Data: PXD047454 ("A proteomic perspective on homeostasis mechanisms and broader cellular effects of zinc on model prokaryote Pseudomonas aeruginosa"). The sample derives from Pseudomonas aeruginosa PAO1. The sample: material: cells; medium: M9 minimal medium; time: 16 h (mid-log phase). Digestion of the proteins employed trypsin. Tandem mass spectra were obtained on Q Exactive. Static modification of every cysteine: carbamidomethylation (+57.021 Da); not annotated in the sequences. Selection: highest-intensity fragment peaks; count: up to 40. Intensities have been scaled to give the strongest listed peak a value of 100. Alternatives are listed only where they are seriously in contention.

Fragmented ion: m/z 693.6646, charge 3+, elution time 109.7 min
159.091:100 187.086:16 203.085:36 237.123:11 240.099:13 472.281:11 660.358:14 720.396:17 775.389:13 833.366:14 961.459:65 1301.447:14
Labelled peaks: {"660.358": "y6", "775.389": "y7 +D", "961.459": "y9 +DA", "833.366": "b8", "472.281": "y4-NH3", "240.099": "b2-NH3", "159.091": "imm. W"}
Proposed peptide: QQAYVDGAWVDADNGQTIK
Certainty: 0.60
Other candidates: anything else - 0.40
Measured neutral mass: 2077.972 Da